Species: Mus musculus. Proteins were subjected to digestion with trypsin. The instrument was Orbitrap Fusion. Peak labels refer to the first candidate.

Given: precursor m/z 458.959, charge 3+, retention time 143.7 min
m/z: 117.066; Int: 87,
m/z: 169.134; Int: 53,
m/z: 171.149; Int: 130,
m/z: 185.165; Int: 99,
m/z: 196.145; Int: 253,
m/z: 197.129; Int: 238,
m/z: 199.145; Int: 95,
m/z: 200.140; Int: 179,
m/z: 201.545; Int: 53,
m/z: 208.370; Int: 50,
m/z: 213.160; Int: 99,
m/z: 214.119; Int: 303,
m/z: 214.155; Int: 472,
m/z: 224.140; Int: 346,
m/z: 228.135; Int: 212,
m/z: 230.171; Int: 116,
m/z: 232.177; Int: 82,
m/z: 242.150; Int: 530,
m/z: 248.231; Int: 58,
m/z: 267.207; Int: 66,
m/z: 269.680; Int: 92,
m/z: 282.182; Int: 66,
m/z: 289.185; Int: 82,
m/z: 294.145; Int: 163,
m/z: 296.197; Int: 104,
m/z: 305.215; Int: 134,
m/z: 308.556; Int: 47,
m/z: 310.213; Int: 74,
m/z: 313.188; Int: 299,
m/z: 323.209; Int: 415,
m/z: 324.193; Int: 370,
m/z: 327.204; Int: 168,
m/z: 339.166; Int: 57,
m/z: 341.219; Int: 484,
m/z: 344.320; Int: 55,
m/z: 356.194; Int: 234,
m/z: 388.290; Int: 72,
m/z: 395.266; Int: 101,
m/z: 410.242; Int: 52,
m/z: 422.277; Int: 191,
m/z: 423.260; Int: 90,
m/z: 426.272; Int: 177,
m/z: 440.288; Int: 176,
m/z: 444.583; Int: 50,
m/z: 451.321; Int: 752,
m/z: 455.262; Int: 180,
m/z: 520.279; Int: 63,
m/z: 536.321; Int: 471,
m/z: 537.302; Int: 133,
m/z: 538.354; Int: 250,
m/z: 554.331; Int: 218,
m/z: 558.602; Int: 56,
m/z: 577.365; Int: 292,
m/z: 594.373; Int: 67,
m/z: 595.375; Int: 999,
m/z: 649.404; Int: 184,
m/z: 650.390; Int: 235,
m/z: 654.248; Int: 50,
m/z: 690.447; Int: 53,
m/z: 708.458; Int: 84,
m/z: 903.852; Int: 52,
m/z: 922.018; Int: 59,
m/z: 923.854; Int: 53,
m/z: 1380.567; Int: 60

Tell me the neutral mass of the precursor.
1373.855 Da [(m/z − 1.00728) × 3].

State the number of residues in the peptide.
Peptide length = 10 residues.

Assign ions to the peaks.
451.321 (y1 +K[+304.2071]), 538.354 (y2 +S), 269.680 (y2²⁺), 595.375 (y3 +G), 708.458 (y4 +L), 242.150 (b2 +QI), 341.219 (b3 +V), 440.288 (b4 +V), 554.331 (b5 +N), 577.365 (y3-H2O), 289.185 (y3-H2O²⁺), 690.447 (y4-H2O), 224.140 (b2-H2O), 323.209 (b3-H2O), 324.193 (b3-NH3), 422.277 (b4-H2O), 423.260 (b4-NH3), 536.321 (b5-H2O), 537.302 (b5-NH3), 649.404 (b6-H2O), 650.390 (b6-NH3), 214.155 (a2), 171.149 (int(VV-CO)), 185.165 (int(IV-CO)), 199.145 (int(VV)), 200.140 (int(NL-CO)), 213.160 (int(IV)), 214.119 (int(VN)), 228.135 (int(NL)), 313.188 (int(VVN)), 327.204 (int(VNL)), 426.272 (int(IVVN)), 305.215 (tag ion)

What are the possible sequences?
{"QIVVNLLGSK[+304.2071]": "confident"}

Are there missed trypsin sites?
None were missed.